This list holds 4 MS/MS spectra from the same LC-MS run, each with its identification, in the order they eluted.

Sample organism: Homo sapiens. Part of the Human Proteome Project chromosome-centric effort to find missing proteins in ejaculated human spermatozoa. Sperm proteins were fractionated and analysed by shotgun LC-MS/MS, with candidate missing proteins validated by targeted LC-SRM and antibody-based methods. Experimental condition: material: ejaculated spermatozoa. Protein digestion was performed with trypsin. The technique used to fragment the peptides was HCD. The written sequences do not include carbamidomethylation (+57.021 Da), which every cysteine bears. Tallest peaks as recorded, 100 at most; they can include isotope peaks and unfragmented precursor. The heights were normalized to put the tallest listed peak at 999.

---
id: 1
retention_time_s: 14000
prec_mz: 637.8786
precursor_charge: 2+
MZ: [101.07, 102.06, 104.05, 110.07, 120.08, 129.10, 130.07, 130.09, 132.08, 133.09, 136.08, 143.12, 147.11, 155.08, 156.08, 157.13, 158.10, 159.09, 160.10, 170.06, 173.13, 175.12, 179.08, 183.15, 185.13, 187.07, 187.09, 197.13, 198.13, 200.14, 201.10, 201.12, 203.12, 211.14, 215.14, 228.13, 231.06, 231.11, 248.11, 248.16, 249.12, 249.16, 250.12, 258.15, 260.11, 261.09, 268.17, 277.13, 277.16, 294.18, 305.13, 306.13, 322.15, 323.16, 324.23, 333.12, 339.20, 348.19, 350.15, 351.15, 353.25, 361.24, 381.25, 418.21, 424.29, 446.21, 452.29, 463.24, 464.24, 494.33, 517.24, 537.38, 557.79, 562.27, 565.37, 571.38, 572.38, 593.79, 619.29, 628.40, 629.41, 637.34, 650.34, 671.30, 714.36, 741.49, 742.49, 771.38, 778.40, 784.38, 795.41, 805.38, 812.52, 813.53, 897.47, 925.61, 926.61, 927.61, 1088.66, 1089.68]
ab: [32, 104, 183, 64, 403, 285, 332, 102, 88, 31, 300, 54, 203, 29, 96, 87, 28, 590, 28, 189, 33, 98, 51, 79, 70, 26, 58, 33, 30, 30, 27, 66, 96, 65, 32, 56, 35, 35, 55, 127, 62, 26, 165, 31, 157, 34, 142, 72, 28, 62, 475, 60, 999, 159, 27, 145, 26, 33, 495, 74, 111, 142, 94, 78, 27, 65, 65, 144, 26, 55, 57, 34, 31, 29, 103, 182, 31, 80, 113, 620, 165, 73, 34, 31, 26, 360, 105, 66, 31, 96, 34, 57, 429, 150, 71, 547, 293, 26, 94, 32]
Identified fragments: 147.11 y1, 248.16 y2, 361.24 y3, 571.38 y5, 628.40 y6, 741.49 y7, 812.52 y8, 925.61 y9, 350.15 b2, 463.24 b3, 129.10 y1-H2O, 130.09 y1-NH3, 322.15 a2, 155.08 int GP, 157.13 int LA-CO, 183.15 int PL-CO, 185.13 int LA, 197.13 int LT-H2O, 211.14 int PL, 215.14 int LT, 268.17 int IGP, 324.23 int PLL, 339.20 int AIGP, 348.19 int YLA, 381.25 int IGPL, 136.08 imm(Y), 159.09 imm(W), 160.10 imm(W) iso1, 249.16 y2 iso1, 323.16 a2 iso1, 351.15 b2 iso1, 464.24 b3 iso1, 572.38 y5 iso1, 629.41 y6 iso1, 742.49 y7 iso1, 813.53 y8 iso1, 926.61 y9 iso1, 927.61 y9 iso2
Peptide call: WYLAIGPLLTK (confident, 99%)
Source protein: Dynein axonemal heavy chain 10 (DNAH10, Q8IVF4)
Observed mass: 1273.743 Da

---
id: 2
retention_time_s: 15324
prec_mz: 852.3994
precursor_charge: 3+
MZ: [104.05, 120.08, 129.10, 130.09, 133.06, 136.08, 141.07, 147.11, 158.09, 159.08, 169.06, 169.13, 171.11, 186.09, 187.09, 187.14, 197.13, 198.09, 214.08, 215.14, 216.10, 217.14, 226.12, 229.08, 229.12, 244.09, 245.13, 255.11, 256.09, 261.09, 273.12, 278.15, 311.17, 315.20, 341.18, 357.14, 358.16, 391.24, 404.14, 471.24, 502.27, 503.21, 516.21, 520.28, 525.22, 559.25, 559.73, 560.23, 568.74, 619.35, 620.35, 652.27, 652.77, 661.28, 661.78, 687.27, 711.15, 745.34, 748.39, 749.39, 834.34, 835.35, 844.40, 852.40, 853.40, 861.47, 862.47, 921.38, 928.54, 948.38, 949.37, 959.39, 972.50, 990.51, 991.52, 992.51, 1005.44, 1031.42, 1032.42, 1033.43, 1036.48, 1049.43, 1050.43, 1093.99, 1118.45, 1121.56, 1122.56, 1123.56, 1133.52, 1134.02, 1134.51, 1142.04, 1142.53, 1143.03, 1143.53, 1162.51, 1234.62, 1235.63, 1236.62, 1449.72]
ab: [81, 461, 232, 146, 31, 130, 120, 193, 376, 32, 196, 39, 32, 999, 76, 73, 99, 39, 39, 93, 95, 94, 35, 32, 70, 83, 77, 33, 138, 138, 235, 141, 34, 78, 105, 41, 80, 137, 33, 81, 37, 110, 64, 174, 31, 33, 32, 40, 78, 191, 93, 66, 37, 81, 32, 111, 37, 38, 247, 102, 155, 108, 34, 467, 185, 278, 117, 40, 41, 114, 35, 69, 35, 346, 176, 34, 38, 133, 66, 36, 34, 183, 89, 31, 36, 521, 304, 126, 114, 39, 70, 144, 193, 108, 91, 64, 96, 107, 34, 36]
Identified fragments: 147.11 y1, 278.15 y2, 391.24 y3, 520.28 y4, 619.35 y5, 748.39 y6, 861.47 y7, 990.51 y8, 1121.56 y9, 1142.04 y19++, 186.09 b2, 273.12 b3, 959.39 b9, 661.28 b12++, 129.10 y1-H2O, 130.09 y1-NH3, 502.27 y4-H2O, 972.50 y8-H2O, 1133.52 y19-NH3++, 169.06 b2-NH3, 255.11 b3-H2O, 256.09 b3-NH3, 652.27 b12-H2O++, 158.09 a2, 245.13 a3, 852.40 parent+++, 141.07 int AS-H2O, 159.08 int AS, 187.14 int TL-CO, 197.13 int TL-H2O, 198.09 int NT-H2O, 215.14 int TL, 216.10 int NT, 229.12 int EV, 261.09 int ME, 341.18 int PN[Deamidated]K, 358.16 int EVE, 471.24 int ELEV, 503.21 int MELE, 687.27 int PN[Deamidated]KDCA, 104.05 imm(M), 120.08 imm(F), 187.09 b2 iso1, 620.35 y5 iso1, 652.77 b12-H2O++ iso1, 661.78 b12++ iso1, 749.39 y6 iso1, 862.47 y7 iso1, 1122.56 y9 iso1, 1123.56 y9 iso2, 1134.02 y19-NH3++ iso1, 1142.53 y19++ iso1, 1143.03 y19++ iso2, 1143.53 y19++ iso3
Peptide call: NASPN[Deamidated]KDCAFNTLMELEVELMK (confident, 98%)
Source protein: Protein FAM209A (FAM209A, Q5JX71)
Observed mass: 2554.176 Da

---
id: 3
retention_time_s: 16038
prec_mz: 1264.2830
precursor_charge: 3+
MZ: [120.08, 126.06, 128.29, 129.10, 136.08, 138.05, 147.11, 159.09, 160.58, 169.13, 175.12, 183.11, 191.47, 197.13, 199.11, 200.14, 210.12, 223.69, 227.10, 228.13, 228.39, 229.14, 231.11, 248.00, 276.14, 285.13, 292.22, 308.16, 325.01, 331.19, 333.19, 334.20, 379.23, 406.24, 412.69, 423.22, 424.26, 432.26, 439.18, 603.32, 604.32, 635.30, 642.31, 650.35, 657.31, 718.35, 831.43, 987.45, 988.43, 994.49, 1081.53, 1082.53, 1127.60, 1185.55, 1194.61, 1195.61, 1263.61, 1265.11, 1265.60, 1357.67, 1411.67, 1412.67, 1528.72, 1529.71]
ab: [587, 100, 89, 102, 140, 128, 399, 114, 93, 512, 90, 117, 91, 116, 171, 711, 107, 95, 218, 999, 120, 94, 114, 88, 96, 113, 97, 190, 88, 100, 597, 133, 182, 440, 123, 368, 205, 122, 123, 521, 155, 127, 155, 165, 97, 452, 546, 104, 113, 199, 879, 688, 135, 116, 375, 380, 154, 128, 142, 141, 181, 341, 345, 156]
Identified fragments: 147.11 y1, 333.19 y2, 432.26 y3, 603.32 y5, 718.35 y6, 831.43 y7, 994.49 y8, 1081.53 y9, 1194.61 y10, 1357.67 y11, 1528.72 y13, 228.13 b2, 424.26 b4, 650.35 b6, 1411.67 b13, 129.10 y1-H2O, 210.12 b2-H2O, 308.16 b3-NH3, 406.24 b4-H2O, 200.14 a2, 169.13 int VP-CO, 197.13 int VP, 199.11 int PE-CO, 227.10 int PE, 423.22 int PVPE, 635.30 int PVPEPD, 120.08 imm(F), 136.08 imm(Y), 159.09 imm(W), 229.14 b2 iso1, 334.20 y2 iso1, 1082.53 y9 iso1, 1195.61 y10 iso1
Peptide call: QVPVPEPDTYN[Deamidated]GIFTTLNFQGNYISYLDGNVWK (probable, 85%)
Source protein: Leucine-rich repeat-containing protein 37B (LRRC37B, Q96QE4)
Observed mass: 3789.827 Da

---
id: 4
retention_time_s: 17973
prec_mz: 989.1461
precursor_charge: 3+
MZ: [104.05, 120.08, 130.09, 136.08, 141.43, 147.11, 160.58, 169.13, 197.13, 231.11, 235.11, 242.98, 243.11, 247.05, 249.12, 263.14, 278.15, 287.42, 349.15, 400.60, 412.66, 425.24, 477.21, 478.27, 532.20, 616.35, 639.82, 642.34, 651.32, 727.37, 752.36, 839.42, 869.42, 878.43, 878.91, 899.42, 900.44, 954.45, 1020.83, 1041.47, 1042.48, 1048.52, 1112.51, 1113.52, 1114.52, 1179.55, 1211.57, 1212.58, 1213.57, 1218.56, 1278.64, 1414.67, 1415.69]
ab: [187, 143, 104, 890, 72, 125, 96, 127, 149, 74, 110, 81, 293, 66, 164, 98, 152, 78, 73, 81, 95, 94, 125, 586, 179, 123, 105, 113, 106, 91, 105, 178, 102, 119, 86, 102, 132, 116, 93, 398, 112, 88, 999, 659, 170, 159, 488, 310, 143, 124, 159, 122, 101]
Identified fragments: 147.11 y1, 278.15 y2, 478.27 y4, 839.42 y7, 954.45 y8, 1041.47 y9, 1112.51 y10, 1211.57 y11, 878.43 b8, 1048.52 b10, 1179.55 b11, 1278.64 b12, 639.82 b12++, 130.09 y1-NH3, 532.20 b5-H2O, 869.42 b16-NH3++, 249.12 a2, 231.11 int MV, 235.11 int YA, 243.11 int NQ, 263.14 int VY, 349.15 int YAN, 477.21 int YANQ, 104.05 imm(M), 120.08 imm(F), 136.08 imm(Y), 1042.48 y9 iso1, 1113.52 y10 iso1, 1114.52 y10 iso2, 1212.58 y11 iso1, 1213.57 y11 iso2
Peptide call: EFADSISKGLMVYANQVASDMMVSLMK (probable, 90%)
Source protein: A-kinase anchor protein 4 (AKAP4, Q5JQC9)
Observed mass: 2964.416 Da